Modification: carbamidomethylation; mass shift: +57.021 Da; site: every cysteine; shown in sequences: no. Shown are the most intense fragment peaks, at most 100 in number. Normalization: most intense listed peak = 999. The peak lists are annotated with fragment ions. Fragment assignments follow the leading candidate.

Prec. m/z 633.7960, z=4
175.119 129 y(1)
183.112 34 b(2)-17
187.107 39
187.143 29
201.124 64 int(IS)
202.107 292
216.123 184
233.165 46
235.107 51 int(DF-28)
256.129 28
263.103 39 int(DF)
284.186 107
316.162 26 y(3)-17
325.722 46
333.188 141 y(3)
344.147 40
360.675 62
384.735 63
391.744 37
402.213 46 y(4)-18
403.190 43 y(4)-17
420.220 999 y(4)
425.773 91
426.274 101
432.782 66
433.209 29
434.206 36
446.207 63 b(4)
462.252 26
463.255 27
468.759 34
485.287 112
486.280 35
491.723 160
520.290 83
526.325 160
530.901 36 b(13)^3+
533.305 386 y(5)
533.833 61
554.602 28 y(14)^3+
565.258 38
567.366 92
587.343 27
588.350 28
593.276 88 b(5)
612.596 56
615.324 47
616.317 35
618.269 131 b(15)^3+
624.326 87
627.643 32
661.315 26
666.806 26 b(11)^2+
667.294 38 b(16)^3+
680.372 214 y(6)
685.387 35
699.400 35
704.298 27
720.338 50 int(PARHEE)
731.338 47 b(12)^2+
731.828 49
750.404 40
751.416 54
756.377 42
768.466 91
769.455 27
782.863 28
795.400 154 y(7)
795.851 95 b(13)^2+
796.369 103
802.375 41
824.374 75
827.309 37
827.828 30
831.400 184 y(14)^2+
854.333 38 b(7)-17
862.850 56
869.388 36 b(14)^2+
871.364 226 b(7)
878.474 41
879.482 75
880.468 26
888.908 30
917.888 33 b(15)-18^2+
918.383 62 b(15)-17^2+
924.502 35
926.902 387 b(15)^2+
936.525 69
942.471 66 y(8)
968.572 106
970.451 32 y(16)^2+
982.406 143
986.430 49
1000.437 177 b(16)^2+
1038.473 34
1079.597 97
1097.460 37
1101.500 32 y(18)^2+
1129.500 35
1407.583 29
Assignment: KAMDFYDPARHEEFDFISGTR, 99%
Modified residues: none; Formula: C113H162N30O35S; Precursor error: +0.4 ppm; Matched intensity: 51%; Bonds covered: 13 of 20; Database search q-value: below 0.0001; Measured neutral mass: 2531.155 Da; Residues whose order the peaks leave open: K1-M3, Y6-D7, P8-H11, G19-T20

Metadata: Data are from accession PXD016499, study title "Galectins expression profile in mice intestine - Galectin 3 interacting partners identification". Origin (species): Mus musculus. Experimental condition: strain: C57BL/6; material: jejunum enterocytes. The peptides come from proteins digested with trypsin. Fragmentation | HCD.